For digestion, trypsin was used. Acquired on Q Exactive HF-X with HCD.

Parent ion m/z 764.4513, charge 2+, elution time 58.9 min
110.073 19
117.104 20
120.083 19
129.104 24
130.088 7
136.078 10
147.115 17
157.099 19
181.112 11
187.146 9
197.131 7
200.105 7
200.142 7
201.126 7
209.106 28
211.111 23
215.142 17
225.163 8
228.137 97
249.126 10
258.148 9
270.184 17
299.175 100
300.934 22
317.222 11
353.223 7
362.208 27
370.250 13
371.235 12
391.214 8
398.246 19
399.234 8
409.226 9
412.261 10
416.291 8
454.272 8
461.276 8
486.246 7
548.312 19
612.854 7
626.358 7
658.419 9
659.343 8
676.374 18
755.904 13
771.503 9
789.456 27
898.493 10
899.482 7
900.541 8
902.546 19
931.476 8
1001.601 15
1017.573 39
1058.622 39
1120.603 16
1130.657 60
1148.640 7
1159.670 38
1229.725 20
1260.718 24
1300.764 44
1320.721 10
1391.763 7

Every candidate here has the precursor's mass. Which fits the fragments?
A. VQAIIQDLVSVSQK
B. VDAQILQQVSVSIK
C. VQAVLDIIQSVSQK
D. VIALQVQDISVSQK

VQAVLDIIQSVSQK (C). Matched b and y ions per candidate: 9 for A, 2 for B, 15 for C and 4 for D.

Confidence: 99%
Fragment matches: 147.115 [y1], 362.208 [y3], 461.276 [y4], 548.312 [y5], 676.374 [y6], 789.456 [y7], 902.546 [y8], 1017.573 [y9], 1130.657 [y10], 1229.725 [y11], 1300.764 [y12], 228.137 [b2], 299.175 [b3], 398.246 [b4], 626.358 [b6], 129.104 [y1-H2O], 130.088 [y1-NH3], 258.148 [y2-NH3], 659.343 [y6-NH3], 211.111 [b2-NH3], 200.142 [a2], 370.250 [a4], 200.105 [QA internal], 412.261 [QAVL internal]